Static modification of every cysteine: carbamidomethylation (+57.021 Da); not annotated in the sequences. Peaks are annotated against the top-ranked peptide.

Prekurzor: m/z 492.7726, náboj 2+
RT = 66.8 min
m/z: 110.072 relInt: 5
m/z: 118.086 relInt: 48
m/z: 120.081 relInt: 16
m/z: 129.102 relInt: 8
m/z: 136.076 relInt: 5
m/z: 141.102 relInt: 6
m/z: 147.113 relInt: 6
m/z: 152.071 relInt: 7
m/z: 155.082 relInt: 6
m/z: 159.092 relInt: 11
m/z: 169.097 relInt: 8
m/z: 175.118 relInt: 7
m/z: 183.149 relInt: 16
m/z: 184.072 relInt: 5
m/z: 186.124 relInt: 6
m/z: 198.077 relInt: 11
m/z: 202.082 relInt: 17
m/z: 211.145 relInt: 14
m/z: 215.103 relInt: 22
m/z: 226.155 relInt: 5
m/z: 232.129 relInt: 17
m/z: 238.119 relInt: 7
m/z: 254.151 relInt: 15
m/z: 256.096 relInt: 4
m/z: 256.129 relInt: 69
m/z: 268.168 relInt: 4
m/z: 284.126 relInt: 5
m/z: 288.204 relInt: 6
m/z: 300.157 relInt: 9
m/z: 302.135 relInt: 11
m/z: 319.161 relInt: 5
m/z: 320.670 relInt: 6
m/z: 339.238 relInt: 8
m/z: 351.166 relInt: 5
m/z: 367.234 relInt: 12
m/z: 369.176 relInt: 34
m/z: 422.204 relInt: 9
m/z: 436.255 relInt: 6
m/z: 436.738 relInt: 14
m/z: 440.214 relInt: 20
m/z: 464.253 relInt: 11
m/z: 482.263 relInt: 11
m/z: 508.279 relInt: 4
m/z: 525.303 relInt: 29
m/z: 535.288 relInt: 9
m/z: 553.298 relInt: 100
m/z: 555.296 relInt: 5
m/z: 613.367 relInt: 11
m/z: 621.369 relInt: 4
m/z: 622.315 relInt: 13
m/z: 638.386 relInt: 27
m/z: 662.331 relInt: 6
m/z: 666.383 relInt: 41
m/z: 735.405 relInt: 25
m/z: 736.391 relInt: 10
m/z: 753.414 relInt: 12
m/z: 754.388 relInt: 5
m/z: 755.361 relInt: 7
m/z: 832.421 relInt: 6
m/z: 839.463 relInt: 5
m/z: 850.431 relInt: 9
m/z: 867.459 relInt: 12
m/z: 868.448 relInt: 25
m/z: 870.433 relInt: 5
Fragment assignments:
118.09: y1 +V
232.13: y2 +N
319.16: y3 +S
211.15: b2 +LP
268.17: b3 +G
367.23: b4 +V
482.26: b5 +D
553.30: b6 +A
666.38: b7 +L
753.41: b8 +S
867.46: b9 +N
215.10: y2-NH3
302.14: y3-NH3
464.25: b5-H2O
535.29: b6-H2O
735.41: b8-H2O
850.43: b9-NH3
183.15: a2
339.24: a4
525.30: a6
638.39: a7
839.46: a9
155.08: int PG
184.07: int SN-H2O
202.08: int SN
254.15: int PGV
300.16: int DAL
369.18: int PGVD
440.21: int PGVDA
Peptide call: LPGVDALSNV [98%]
Modifications: none; Explained intensity: 62%; Organism: Mus musculus; Specificity: one end was not made by the enzyme

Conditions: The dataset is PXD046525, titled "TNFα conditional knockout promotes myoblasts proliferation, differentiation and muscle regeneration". The sample was taken from Mus musculus. Conditions of this sample: material: primary myoblasts; genotype: floxed control (Tnf flox); time: 2 days differentiation; extract: cytoplasmic protein fraction. The peptides result from digestion with trypsin. Fragmentation was carried out by HCD, with Orbitrap Exploris 480 as the instrument.